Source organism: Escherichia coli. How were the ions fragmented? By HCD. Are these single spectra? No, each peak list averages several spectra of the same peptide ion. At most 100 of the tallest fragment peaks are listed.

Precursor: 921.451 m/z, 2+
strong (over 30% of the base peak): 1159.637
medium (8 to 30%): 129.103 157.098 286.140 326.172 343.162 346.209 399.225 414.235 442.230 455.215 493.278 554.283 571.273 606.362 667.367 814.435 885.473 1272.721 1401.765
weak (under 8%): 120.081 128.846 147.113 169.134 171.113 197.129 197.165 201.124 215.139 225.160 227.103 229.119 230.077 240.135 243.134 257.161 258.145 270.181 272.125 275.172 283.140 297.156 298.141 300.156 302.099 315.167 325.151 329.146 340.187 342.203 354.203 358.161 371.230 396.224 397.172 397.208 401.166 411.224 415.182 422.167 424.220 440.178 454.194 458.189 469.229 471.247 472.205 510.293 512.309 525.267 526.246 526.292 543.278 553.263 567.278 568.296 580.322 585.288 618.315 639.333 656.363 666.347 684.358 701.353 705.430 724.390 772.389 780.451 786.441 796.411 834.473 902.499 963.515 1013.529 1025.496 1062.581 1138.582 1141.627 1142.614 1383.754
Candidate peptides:
  IEENFAIWDFSLTEK	good
Modified residues: none | Formula: C86H124N18O27 | Theoretical neutral mass: 1840.8883 Da
What each peak is: 147.113 = y_1; 724.390 = y_6; 1025.496 = y_8; 1138.582 = y_9; 243.134 = b_2; 129.103 = y_1-H2O; 258.145 = y_2-H2O; 215.139 = a_2; 120.081 = immonium F